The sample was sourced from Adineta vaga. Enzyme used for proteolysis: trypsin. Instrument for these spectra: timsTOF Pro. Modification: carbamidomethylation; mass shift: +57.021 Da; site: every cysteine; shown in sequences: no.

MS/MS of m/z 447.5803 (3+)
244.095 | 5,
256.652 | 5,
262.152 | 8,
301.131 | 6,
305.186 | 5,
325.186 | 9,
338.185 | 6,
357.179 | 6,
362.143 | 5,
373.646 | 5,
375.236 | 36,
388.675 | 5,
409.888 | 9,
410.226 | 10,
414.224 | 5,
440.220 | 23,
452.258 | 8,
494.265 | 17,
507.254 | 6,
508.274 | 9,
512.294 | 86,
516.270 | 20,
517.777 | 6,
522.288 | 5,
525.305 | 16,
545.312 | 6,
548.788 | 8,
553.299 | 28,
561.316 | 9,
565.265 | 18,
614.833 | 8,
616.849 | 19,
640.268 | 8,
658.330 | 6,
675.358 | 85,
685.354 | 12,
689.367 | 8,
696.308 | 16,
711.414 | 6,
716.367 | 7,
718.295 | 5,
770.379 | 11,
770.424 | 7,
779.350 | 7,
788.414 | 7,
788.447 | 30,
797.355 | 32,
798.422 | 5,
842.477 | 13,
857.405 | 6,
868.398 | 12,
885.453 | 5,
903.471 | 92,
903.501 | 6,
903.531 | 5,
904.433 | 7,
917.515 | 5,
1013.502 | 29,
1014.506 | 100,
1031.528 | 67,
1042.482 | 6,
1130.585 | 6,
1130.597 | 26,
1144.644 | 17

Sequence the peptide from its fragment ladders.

The precursor is at m/z 447.5803, its charge is 3+, and its neutral mass is 1339.719 Da.

y series | from C-terminus | start H2O + H+ (19.018):
y2 262.152: +243.134 = a gap that fits D + K, or R + S (order open)
y3 375.236: +113.084 = L/I
y4 512.294: +137.058 = H
y5 675.358: +163.064 = Y
y6 788.447: +113.089 = L/I
y7 903.471: +115.024 = D
y8 1031.528: +128.057 = Q
y9 1130.597: +99.069 = V
What is left from the last y ion to MH+: 210.13 = a gap that fits L/I + P (order open)

Partial sequence: [gap 210.13]VQDLYHL[gap 243.134]. L = Leu or Ile.

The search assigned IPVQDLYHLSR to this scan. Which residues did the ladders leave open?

- IP: calculated 210.137, observed 210.13
- SR: calculated 243.133, observed 243.134
Whole peptide: calculated 1339.725 Da, measured 1339.719.

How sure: secure
Assignments: y8-NH3 = 1014.506; y7 = 903.471; y4 = 512.294; y5 = 675.358; y8 = 1031.528; y3 = 375.236; y6 = 788.447; b5 = 553.299; y9 = 1130.597; y8++ = 516.270; a5 = 525.305; y10+++ M+1 = 410.226; y10+++ = 409.888; int PVQ = 325.186; y2 = 262.152; y6-H2O = 770.424; int PVQDLY = 716.367; int YH = 301.131; int QDL = 357.179; y5++ = 338.185; y5-NH3 = 658.330; int QD = 244.095; y7-H2O = 885.453; y4++ = 256.652